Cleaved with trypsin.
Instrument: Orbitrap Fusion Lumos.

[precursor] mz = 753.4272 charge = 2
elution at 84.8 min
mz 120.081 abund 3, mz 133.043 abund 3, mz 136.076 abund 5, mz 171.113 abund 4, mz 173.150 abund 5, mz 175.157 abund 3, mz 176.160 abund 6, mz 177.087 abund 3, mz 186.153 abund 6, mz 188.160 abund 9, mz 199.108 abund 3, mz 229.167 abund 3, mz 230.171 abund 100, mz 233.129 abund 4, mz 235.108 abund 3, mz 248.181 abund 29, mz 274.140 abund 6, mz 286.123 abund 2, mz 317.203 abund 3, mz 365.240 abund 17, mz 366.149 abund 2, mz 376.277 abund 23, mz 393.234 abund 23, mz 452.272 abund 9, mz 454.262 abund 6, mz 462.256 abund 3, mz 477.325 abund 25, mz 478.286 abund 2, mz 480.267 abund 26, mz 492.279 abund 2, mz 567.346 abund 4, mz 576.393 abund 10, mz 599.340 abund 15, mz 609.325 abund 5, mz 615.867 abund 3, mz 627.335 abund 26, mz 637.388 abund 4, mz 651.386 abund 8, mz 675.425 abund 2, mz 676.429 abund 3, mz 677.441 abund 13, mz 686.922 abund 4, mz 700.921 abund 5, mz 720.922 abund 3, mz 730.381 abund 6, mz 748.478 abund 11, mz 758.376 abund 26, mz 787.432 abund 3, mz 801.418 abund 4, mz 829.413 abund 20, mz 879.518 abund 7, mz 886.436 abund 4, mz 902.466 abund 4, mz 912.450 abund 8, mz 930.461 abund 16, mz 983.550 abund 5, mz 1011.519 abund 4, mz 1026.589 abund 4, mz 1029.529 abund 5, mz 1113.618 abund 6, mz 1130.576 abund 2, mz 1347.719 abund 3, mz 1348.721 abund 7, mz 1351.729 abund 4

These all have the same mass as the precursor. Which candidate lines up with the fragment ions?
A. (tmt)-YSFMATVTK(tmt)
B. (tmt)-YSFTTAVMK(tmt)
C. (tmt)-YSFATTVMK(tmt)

Option A, (tmt)-YSFMATVTK(tmt). Matches (b and y ions) = 16 for A, 9 for B and 8 for C.

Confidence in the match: 99%
Marked peaks: 120.08 is imm(F), 136.08 is imm(Y), 230.17 is tag ion, 235.11 is int. SF, 365.24 is a1, 366.15 is int. SFM, 376.28 is y1, 393.23 is b1, 452.27 is a2, 462.26 is b2-18, 477.33 is y2, 480.27 is b2, 576.39 is y3, 599.34 is a3, 609.33 is b3-18, 627.34 is b3, 677.44 is y4, 730.38 is a4, 748.48 is y5, 758.38 is b4, 801.42 is a5, 829.41 is b5, 879.52 is y6, 902.47 is a6, 912.45 is b6-18, 930.46 is b6, 1011.52 is b7-18, 1026.59 is y7, 1029.53 is b7, 1113.62 is y8, 1130.58 is b8